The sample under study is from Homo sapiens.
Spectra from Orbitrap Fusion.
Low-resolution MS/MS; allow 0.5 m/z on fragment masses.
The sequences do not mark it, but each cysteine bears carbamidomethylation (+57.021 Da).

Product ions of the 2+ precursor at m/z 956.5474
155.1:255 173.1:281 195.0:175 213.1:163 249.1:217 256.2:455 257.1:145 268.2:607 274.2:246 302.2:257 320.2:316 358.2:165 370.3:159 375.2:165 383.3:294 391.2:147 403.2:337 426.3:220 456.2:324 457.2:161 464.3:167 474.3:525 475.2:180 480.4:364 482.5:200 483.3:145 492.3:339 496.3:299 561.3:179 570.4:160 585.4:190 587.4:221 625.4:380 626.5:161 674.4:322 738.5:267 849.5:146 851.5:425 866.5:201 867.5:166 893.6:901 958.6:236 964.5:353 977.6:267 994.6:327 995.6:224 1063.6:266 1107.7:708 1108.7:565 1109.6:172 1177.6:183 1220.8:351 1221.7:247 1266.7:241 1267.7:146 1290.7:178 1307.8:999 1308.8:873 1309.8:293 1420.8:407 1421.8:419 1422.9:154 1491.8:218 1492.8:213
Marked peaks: y2 at 268.2, y3 at 383.3, y4 at 496.3, y5 at 625.4, y6 at 738.5, y7 at 866.5, y8 at 994.6, y9 at 1107.7, y10 at 1220.8, y11 at 1307.8, y12 at 1420.8, y13 at 1491.8, b2 at 173.1, b3 at 274.2, b5 at 492.3, y7-NH3 at 849.5, y8-NH3 at 977.6, y11-NH3 at 1290.7, b3-H2O at 256.2, b4-H2O at 403.2, b5-H2O at 474.3, b6-H2O at 587.4, b7-H2O at 674.4, a5 at 464.3, b2-H2O or y1 at 155.1, b5-H2O M+1 at 475.2, y5 M+1 at 626.5, y8 M+1 at 995.6, y9 M+1 at 1108.7, y10 M+1 at 1221.7, y11 M+1 at 1308.8, y12 M+1 at 1421.8, y13 M+1 at 1492.8
Suggested sequence: TATFAISILQQIELDLK[Label:13C(6)15N(2)]
Match confidence: 99%
Next best: none found
Modifications: a heavy SILAC label on K17
Error: -0.3 ppm
Share of listed intensity explained: 61%
Protein: Eukaryotic initiation factor 4A-I (EIF4A1, P60842)
Position in protein: 83-99